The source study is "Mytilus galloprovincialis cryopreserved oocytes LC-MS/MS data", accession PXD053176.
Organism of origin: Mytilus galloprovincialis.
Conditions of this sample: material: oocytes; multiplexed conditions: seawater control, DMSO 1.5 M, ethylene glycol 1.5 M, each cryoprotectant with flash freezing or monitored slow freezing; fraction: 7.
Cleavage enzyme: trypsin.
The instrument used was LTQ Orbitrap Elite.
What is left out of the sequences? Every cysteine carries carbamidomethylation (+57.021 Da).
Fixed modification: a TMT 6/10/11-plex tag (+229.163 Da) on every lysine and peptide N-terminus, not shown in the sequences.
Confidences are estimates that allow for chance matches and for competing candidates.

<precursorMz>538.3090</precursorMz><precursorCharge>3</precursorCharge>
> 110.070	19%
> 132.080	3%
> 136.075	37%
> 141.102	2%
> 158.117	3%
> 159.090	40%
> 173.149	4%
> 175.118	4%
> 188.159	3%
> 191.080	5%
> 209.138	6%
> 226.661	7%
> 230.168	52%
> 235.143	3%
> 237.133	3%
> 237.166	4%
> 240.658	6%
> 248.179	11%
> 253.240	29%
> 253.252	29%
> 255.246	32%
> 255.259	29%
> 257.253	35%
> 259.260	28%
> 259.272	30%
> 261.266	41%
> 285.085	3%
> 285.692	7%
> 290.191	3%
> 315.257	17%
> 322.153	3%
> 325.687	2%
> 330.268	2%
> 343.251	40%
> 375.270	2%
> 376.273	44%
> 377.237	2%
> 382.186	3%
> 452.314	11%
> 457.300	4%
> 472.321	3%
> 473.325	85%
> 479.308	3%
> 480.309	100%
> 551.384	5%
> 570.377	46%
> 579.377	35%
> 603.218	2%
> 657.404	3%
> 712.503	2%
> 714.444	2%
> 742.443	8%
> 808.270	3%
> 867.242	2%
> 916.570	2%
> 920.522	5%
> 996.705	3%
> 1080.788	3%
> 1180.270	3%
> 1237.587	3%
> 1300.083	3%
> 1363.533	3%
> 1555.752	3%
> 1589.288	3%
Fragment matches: [(376.273, "y1"), (473.325, "y2"), (237.166, "y2 2+"), (570.377, "y3"), (285.692, "y3 2+"), (343.251, "b1"), (480.309, "b2"), (240.658, "b2 2+"), (579.377, "b3"), (290.191, "b3 2+"), (742.443, "b4"), (315.257, "a1"), (452.314, "a2"), (551.384, "a3"), (714.444, "a4"), (209.138, "int. HV-CO"), (237.133, "int. HV"), (110.070, "immonium H"), (136.075, "immonium Y"), (159.090, "immonium W"), (230.168, "intact tag")]
Peptide candidates: {"IHVYWDPPK": "firm"}
Modifications: only the fixed ones
Precursor mass error: -7.9 ppm
Explained intensity: 61%
Bond coverage: 7 of 8
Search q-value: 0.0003
Protein: Uncharacterized protein (MGAL_10B022346, A0A8B6ETT5)
Residues: 1376-1384
Precursor neutral mass: 1611.905 Da
Order not fixed by the main ion series: W5-D6